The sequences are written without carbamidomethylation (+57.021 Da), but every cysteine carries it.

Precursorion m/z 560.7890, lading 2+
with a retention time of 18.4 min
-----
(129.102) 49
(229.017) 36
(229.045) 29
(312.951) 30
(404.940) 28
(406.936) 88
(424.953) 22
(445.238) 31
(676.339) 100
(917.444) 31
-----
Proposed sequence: KERFDPSGKG
Conf.: tentative, 60%
Also possible: anything else (tentative, 40%)
Precursor neutral mass: 1119.563 Da
Fragment assignments:
-----
(129.102) 49 = ?
(229.017) 36 = ?
(229.045) 29 = ?
(312.951) 30 = ?
(404.940) 28 = ?
(406.936) 88 = ?
(424.953) 22 = ?
(445.238) 31 = y5
(676.339) 100 = b5
(917.444) 31 = b8
-----

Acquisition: The sample is from Homo sapiens. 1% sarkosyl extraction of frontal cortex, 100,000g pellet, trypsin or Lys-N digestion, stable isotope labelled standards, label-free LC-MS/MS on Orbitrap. Conditions of this sample: material: frontal cortex; clinical group: Alzheimer's disease. The peptides result from digestion with Lys-N. Precursors were fragmented using HCD; instrument: Orbitrap Eclipse.